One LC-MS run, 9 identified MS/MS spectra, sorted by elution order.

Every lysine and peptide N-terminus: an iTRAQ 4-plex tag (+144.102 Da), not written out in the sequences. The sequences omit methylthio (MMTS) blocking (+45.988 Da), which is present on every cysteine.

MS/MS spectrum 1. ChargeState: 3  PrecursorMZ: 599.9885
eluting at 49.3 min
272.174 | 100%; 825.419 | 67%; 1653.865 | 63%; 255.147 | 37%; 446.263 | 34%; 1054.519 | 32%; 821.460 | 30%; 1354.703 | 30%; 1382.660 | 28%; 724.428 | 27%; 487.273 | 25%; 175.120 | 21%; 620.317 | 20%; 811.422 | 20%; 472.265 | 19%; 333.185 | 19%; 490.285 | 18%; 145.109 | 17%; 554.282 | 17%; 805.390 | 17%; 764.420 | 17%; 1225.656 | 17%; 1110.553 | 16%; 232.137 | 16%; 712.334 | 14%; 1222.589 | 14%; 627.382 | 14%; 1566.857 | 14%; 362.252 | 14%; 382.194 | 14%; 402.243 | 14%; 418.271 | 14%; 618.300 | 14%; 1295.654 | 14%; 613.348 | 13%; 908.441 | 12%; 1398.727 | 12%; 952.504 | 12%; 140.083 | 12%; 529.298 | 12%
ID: STILEREPQAQEPR
Confidence in the match: firm, 99%
Share of listed intensity explained: 40%
Fragment ions:
  145.109 intact tag
  175.120 y1
  232.137 b1
  255.147 y2-NH3
  272.174 y2
  333.185 b2
  418.271 a3
  487.273 b7²⁺
  620.317 y10²⁺
  825.419 y7
  1110.553 y9
  1222.589 y10-NH3

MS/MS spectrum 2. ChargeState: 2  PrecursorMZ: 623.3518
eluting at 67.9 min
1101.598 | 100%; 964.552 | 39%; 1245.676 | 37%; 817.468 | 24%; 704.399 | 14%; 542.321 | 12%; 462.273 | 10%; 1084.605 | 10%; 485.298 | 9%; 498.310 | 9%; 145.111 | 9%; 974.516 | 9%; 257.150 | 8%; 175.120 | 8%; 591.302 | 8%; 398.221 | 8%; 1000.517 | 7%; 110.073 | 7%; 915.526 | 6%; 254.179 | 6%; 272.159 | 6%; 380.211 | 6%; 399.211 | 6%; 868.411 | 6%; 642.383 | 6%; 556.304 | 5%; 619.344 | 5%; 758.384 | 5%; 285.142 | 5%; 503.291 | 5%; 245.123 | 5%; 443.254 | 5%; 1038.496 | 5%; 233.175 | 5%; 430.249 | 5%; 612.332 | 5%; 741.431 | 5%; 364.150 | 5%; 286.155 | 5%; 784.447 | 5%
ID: HFLLETVSR
Confidence in the match: firm, 99%
Share of listed intensity explained: 35%
Fragment ions:
  110.073 imm H
  145.111 intact tag
  175.120 y1
  245.123 y2-NH3
  254.179 a1
  443.254 b6²⁺
  462.273 y4
  503.291 FLLE internal
  542.321 b3
  591.302 y5
  704.399 y6
  784.447 b5
  817.468 y7
  964.552 y8

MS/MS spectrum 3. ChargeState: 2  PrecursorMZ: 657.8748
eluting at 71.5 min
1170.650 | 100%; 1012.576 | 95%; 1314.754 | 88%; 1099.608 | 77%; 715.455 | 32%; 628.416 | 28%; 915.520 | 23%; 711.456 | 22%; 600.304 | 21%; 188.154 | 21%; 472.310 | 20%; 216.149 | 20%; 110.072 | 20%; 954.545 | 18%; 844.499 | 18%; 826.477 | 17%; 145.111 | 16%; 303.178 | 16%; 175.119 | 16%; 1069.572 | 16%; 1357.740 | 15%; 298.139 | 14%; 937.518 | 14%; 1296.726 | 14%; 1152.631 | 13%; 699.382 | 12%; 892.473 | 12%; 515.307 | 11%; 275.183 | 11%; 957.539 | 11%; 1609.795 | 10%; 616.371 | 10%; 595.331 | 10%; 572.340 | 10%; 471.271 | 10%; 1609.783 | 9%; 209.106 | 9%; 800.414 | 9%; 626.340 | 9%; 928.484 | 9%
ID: ASPAEVTQVIR
Confidence in the match: firm, 99%
Share of listed intensity explained: 59%
Fragment ions:
  145.111 intact tag
  175.119 y1
  188.154 a1
  216.149 b1
  275.183 a2
  298.139 PAE internal
  303.178 b2
  471.271 b4
  600.304 b5
  616.371 y5
  699.382 b6
  715.455 y6
  800.414 b7
  826.477 y7-H2O
  844.499 y7
  915.520 y8
  928.484 b8
  1012.576 y9
  1099.608 y10
  1314.754 parent

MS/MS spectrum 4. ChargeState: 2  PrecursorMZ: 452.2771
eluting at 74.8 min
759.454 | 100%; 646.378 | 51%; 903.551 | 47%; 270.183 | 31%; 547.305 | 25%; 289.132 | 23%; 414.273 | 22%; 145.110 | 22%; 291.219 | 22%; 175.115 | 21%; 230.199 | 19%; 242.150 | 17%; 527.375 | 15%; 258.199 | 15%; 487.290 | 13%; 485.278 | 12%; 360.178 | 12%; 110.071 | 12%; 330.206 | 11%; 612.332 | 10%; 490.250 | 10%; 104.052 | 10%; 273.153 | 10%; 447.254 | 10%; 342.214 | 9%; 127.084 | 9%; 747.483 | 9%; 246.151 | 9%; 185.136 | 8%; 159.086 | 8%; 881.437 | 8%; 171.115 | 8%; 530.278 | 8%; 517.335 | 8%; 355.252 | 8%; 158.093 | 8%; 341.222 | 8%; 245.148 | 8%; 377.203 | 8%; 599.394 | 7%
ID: LVGLAMR
Confidence in the match: firm, 99%
Share of listed intensity explained: 42%
Fragment ions:
  104.052 imm M
  145.110 intact tag
  158.093 y1-NH3
  230.199 a1
  242.150 GLA internal
  270.183 VGL internal
  289.132 y2-NH3
  377.203 y3
  527.375 b4
  530.278 y5-NH3
  547.305 y5
  646.378 y6
  903.551 parent

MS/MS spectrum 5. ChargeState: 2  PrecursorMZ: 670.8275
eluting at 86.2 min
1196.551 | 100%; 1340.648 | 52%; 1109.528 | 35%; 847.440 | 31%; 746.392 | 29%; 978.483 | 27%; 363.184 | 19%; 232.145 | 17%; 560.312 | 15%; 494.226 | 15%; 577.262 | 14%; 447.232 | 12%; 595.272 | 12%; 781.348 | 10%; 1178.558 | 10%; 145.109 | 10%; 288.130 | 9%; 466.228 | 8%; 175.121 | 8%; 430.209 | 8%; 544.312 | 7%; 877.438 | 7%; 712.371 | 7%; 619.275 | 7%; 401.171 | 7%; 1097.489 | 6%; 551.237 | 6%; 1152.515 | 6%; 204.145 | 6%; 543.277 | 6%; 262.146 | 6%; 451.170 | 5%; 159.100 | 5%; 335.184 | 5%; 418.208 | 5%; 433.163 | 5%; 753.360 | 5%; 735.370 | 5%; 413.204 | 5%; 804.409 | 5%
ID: SMMTWIGQSR
Confidence in the match: firm, 99%
Share of listed intensity explained: 52%
Fragment ions:
  145.109 intact tag
  175.121 y1
  204.145 a1
  232.145 b1
  262.146 y2
  335.184 a2
  363.184 b2
  430.209 y4-NH3
  447.232 y4
  466.228 a3
  494.226 b3
  560.312 y5
  577.262 b4-H2O
  595.272 b4
  746.392 y6
  753.360 a5
  781.348 b5
  847.440 y7
  978.483 y8
  1109.528 y9

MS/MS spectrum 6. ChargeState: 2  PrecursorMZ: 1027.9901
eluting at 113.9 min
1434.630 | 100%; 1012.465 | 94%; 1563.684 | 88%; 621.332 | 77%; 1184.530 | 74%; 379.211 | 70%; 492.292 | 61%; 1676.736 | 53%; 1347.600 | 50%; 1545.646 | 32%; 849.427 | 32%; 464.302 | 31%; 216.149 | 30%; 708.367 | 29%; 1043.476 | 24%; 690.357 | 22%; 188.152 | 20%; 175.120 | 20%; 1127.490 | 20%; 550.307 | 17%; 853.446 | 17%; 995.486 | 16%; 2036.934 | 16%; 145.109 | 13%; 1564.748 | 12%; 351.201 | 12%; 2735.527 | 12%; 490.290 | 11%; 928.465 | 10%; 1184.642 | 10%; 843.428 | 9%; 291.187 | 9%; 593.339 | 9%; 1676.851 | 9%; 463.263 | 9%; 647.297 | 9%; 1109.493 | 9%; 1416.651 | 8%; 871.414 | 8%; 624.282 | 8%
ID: AYLESYGDYGQNLFDR
Confidence in the match: firm, 99%
Share of listed intensity explained: 86%
Fragment ions:
  145.109 intact tag
  175.120 y1
  188.152 a1
  216.149 b1
  379.211 b2
  464.302 a3
  492.292 b3
  550.307 y4
  593.339 a4
  621.332 b4
  690.357 b5-H2O
  708.367 b5
  849.427 y7
  871.414 b6
  928.465 b7
  1012.465 y8
  1043.476 b8
  1109.493 y9-H2O
  1127.490 y9
  1184.530 y10
  1347.600 y11
  1434.630 y12
  1545.646 y13-H2O
  1563.684 y13
  1676.736 y14

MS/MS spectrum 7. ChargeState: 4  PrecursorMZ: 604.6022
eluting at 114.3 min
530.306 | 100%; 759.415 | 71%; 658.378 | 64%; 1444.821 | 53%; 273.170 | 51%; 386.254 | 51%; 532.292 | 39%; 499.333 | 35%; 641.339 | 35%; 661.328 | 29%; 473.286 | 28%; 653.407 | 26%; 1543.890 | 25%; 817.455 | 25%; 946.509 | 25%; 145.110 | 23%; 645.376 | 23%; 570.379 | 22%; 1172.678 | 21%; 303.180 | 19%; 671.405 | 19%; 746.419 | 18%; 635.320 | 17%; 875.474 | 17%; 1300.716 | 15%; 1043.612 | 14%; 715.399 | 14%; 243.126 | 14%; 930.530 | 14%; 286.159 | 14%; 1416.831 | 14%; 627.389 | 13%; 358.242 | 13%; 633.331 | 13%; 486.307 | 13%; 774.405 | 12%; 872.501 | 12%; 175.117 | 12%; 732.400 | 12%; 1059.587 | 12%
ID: QLIATISKGDEVITQGGLAGR
Confidence in the match: firm, 99%
Share of listed intensity explained: 55%
Fragment ions:
  145.110 intact tag
  175.117 y1
  273.170 b1
  303.180 y3
  386.254 b2
  473.286 y5
  499.333 b3
  530.306 y6
  570.379 b4
  641.339 y7-NH3
  653.407 b5-H2O
  759.415 y8
  872.501 y9
  1416.831 a11
  1444.821 b11
  1543.890 b12

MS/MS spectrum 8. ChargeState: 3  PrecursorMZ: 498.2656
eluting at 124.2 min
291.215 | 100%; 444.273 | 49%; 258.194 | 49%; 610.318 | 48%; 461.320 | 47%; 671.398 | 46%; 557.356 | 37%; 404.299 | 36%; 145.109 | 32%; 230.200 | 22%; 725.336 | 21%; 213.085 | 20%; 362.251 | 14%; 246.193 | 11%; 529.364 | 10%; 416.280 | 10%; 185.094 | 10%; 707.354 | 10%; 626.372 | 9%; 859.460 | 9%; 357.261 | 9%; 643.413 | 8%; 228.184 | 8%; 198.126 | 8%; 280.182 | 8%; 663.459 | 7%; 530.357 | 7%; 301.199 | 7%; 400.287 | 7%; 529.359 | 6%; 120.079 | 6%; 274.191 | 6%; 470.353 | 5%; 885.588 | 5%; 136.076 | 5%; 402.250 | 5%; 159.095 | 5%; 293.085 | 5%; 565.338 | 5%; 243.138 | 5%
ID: LWINPDCGLK
Confidence in the match: firm, 99%
Share of listed intensity explained: 77%
Fragment ions:
  145.109 intact tag
  159.095 imm W
  185.094 PD-CO internal
  213.085 PD internal
  230.200 a1
  258.194 b1
  274.191 y1-NH3
  291.215 y1
  404.299 y2
  416.280 a2
  444.273 b2
  461.320 y3
  529.364 a3
  557.356 b3
  610.318 y4
  671.398 b4
  725.336 y5

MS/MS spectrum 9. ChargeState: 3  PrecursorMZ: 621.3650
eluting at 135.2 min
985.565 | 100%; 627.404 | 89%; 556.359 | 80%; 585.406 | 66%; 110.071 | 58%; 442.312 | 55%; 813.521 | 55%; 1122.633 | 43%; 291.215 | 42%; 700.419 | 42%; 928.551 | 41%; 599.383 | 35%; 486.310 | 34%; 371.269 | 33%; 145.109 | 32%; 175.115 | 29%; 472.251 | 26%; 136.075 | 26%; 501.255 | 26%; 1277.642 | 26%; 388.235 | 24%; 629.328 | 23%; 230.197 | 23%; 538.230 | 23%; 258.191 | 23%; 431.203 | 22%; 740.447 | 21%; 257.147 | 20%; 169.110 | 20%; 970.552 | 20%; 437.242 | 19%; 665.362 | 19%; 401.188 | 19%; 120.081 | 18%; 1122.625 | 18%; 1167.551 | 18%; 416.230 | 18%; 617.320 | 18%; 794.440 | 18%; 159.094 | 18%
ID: IIANALHGDLDVVLVR
Confidence in the match: firm, 99%
Share of listed intensity explained: 51%
Fragment ions:
  110.071 imm H
  145.109 intact tag
  175.115 y1
  230.197 a1
  258.191 b1
  442.312 b3
  556.359 b4
  585.406 y5
  627.404 b5
  794.440 y15-NH3²⁺
  813.521 y7
  928.551 y8
  985.565 y9
  1122.625 y10

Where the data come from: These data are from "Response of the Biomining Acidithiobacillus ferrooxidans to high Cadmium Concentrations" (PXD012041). Organism of origin: Acidithiobacillus ferrooxidans ATCC 53993. Sample details: strain: ATCC 53993; material: cells; itraq mix: control (114), adapted to 100 mM CdSO4 (115), 60 min shock in 75 mM CdSO4 (116). The sample was digested using trypsin. Instrument | TripleTOF 5600.